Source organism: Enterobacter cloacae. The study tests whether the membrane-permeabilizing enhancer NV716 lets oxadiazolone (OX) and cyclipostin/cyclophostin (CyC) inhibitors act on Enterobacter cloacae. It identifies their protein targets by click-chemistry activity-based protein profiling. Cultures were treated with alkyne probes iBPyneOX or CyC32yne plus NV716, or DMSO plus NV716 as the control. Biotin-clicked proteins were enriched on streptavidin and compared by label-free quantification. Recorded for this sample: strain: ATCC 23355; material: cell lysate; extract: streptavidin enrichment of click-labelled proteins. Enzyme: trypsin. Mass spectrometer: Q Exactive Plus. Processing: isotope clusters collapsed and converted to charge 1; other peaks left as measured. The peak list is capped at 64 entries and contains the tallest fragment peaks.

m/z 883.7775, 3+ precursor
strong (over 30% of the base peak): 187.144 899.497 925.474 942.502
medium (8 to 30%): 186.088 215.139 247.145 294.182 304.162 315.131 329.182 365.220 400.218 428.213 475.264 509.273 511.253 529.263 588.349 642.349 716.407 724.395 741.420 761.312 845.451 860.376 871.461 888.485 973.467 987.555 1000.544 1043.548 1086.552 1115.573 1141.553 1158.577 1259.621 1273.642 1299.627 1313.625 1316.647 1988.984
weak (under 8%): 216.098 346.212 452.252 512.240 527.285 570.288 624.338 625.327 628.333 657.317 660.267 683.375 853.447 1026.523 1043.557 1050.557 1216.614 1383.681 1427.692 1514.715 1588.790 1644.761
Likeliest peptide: TLNAEIVFVMSQGTDTPEQLK[Carbamyl]ER (confidence 90%)
Mods: carbamylation on K21
Calculated monoisotopic mass: 2648.3116 Da
Mass error: -0.3 ppm
Share of listed intensity explained: 65%
Bonds covered: 18 of 22
Labelled peaks:
- 186.088: int. NA
- 187.144: a2
- 215.139: b2
- 216.098: int. SQ
- 247.145: int. VF
- 304.162: y2
- 315.131: int. NAE
- 329.182: b3
- 346.212: int. VFV
- 400.218: b4
- 428.213: int. LNAE
- 475.264: y3
- 511.253: b5-H2O
- 512.240: b5-NH3
- 529.263: b5
- 588.349: y4
- 624.338: b6-H2O
- 625.327: b6-NH3
- 642.349: b6
- 716.407: y5
- 724.395: b7-NH3
- 741.420: b7
- 845.451: y6
- 871.461: b8-NH3
- 888.485: b8
- 925.474: y7-NH3
- 942.502: y7
- 987.555: b9
- 1026.523: y8-NH3
- 1043.548: y8
- 1141.553: y9-NH3
- 1158.577: y9
- 1259.621: y10
- 1299.627: y11-NH3
- 1316.647: y11
- 1427.692: y12-NH3
- 1514.715: y13-NH3
- 1644.761: y14-H2O